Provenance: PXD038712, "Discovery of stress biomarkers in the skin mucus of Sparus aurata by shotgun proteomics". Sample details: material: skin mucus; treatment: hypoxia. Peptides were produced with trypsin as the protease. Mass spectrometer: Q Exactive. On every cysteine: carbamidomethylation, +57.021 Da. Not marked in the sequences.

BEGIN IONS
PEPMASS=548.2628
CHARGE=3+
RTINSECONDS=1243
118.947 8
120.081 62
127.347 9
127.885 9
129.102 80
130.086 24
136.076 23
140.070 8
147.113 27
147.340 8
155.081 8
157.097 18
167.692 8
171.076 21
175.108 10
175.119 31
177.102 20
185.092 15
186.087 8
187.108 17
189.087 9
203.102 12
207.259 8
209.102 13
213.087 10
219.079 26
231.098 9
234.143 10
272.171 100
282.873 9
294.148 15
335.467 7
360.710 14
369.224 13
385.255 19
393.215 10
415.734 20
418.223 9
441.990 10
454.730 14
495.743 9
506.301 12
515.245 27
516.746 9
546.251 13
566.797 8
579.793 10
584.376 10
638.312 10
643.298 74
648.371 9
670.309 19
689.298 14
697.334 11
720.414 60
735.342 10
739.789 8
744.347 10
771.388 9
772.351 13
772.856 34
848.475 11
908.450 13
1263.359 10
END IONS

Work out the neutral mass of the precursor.
The calculation (m/z − 1.00728) × 3 returns 1641.767 Da.

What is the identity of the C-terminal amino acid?
Arginine, i.e. R.

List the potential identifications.
  VGFSTQDHKPCNPR: 99%

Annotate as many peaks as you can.
175.119: y1, 272.171: y2, 546.251: y4, 643.298: y5, 771.388: y6, 908.450: y7, 454.730: y7 2+, 670.309: y11 2+, 772.351: y13 2+, 157.097: b2, 129.102: a2, 120.081: immonium F

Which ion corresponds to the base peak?
That peak, m/z 272.171, is y2: the last 2 residues (PR), charge 1+.

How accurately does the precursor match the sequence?
The computed m/z is 548.2633; the error is therefore -1.0 ppm.

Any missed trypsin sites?
None were missed.

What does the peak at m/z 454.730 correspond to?
mz=454.730; ion=y7 2+; description=the last 7 residues (HKPCNPR), charge 2+